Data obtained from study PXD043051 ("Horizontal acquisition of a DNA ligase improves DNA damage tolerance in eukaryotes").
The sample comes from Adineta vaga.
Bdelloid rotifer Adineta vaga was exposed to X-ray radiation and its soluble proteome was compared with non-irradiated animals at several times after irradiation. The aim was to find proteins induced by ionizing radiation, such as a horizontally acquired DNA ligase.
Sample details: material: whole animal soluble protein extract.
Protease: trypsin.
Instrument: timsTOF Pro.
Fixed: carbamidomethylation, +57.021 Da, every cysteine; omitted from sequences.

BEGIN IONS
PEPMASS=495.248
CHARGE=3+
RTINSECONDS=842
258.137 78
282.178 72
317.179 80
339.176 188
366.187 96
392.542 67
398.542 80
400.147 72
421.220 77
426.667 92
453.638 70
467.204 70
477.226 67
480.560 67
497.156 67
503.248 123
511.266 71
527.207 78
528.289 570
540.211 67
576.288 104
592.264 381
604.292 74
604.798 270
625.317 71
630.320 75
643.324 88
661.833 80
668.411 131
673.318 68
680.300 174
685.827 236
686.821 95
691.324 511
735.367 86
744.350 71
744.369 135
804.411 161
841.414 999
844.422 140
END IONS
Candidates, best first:
  IYGATHPTDPQQR	99%
Molecular formula: C64H98N20O21; Calculated mass: 1482.7215 Da; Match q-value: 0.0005; Source protein: Maltose/galactoside acetyltransferase domain-containing protein (XAT740_LOCUS9034, A0A814B085); Residues: 113-125; Residues the ladder does not order: G3-H6, P10-R13
Fragment ions: 841.414 -> b8, 528.289 -> y4, 685.827 -> y12^2+, 744.369 -> y6, 643.324 -> b6, 421.220 -> b8^2+, 604.292 -> y11^2+, 511.266 -> y4-17, 625.317 -> b6-18